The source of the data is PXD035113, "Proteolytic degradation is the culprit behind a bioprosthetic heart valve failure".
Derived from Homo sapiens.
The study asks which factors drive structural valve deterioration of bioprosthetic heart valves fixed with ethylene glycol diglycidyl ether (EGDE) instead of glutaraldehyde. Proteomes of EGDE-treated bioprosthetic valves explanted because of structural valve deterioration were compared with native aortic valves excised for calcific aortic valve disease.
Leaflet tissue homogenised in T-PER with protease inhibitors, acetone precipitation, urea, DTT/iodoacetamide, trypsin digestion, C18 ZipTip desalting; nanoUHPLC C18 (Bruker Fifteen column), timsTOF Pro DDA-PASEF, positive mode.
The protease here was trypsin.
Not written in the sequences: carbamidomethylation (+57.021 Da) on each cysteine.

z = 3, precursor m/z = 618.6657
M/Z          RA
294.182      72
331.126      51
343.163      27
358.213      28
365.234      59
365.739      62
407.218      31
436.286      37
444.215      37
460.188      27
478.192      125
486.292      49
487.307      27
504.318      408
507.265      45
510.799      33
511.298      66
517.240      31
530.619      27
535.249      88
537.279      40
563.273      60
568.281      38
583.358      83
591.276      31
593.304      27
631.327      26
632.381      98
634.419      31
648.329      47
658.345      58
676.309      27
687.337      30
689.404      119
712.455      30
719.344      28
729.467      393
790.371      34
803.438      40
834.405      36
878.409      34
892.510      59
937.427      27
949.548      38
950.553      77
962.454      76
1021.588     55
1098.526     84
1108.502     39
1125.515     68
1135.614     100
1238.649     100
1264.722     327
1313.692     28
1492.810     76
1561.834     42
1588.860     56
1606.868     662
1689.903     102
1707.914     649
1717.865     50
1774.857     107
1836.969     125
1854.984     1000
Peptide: FTNDIKDAGYPKPIFK (99%)
Mods: none
Share of listed intensity explained: 30%
Backbone bonds with an ion: 10 of 15
From protein: Proteoglycan 4 (PRG4, Q92954)
Fragment annotation: y2 (294.182) | int TND (331.126) | int NDI (343.163) | int PIF (358.213) | y6²⁺ (365.234) | b8-H2O²⁺ (444.215) | b4-H2O (460.188) | b4 (478.192) | y4 (504.318) | y9²⁺ (510.799) | b10²⁺ (563.273) | int PKPIF (583.358) | b5 (591.276) | y6 (729.467) | y14²⁺ (803.438) | b7 (834.405) | y8 (949.548) | b9 (962.454) | b10-NH3 (1108.502) | b10 (1125.515) | y10 (1135.614) | y14-NH3 (1588.860) | y15-NH3 (1689.903)